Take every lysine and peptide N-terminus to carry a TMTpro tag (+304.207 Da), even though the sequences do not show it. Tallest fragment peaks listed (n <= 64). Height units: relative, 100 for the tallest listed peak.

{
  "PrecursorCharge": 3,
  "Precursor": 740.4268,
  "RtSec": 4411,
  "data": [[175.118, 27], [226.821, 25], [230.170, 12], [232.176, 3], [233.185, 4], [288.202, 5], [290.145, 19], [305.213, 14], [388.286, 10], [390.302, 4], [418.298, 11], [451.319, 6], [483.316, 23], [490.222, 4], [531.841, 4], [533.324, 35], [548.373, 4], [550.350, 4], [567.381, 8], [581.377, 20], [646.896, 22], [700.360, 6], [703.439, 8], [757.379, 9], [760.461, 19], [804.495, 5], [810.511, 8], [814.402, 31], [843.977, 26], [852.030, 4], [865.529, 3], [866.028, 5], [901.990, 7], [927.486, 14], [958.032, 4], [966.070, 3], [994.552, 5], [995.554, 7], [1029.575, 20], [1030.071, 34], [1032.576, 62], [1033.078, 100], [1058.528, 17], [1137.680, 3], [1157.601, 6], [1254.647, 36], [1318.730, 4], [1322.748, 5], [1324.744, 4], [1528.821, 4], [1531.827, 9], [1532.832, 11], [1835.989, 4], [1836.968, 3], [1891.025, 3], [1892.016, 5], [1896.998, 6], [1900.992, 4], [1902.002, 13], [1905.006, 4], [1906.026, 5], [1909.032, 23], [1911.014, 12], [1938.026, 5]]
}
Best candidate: LDKPVMLGGPLAEDR (99%)
Modified residues: only the fixed ones
Chemical formula: C86[13C]14H169N21[15N]4O28S
Theoretical neutral mass: 2218.2641 Da
Precursor error: -2.5 ppm
Backbone bonds with an ion: 12 of 14
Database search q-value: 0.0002
Precursor neutral mass: 2218.259 Da
Matched peaks: 175.12: y1, 290.15: y2, 305.21: tag ion, 390.30: a1, 418.30: b1, 483.32: b3(2+), 490.22: y4, 531.84: b4(2+), 533.32: b2, 581.38: b5(2+), 646.90: b6(2+), 700.36: y6, 703.44: b7(2+), 757.38: y7, 760.46: b9(2+), 814.40: y8, 843.98: y13(2+), 865.53: b11(2+), 866.03: b11(2+) M+1, 927.49: y9, 1058.53: y10, 1157.60: y11, 1254.65: y12

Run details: Enzyme: trypsin. Measurements were performed with Orbitrap Fusion Lumos as the instrument.